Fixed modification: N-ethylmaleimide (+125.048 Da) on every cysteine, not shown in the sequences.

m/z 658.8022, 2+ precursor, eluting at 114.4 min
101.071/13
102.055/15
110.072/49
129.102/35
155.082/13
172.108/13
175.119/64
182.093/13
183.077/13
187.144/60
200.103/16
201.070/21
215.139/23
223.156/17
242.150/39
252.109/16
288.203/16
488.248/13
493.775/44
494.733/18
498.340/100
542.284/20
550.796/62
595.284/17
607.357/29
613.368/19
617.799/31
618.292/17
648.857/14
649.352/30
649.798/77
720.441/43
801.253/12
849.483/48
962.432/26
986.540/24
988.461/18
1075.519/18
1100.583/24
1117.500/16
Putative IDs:
* QAECM[Oxidation]DPLLR	almost certain
Formula: C54H89N15O19S2 | Calculated monoisotopic mass: 1315.5901 Da | Share of listed intensity explained: 37% | Residues whose order the peaks leave open: Q1-A2, C4-M5, P7-L8
Annotation: 101.071 = a1+, 102.055 = immonium E, 172.108 = a2+, 175.119 = y1+, 182.093 = b2-H2O+, 183.077 = b2-NH3+, 200.103 = b2+, 288.203 = y2+, 494.733 = y7++, 498.340 = y4+, 613.368 = y5+, 649.798 = precursor-H2O++, 801.253 = b6-H2O+, 988.461 = y7+, 1117.500 = y8+
Another precursor seems to contribute: TINHEISVFVR, 2+, precursor 657.86. Ions: 215.139 = b2+, 595.284 = b5+, 607.357 = y5+, 720.441 = y6+, 849.483 = y7+, 986.540 = y8+, 1100.583 = y9+

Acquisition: In terms of species, the sample is from Drosophila melanogaster. Experimental condition: strain: S2R+; material: cells; genotype: control knockdown (lacZ dsRNA). The protease here was trypsin. Spectra from Q Exactive Plus, fragmentation method HCD.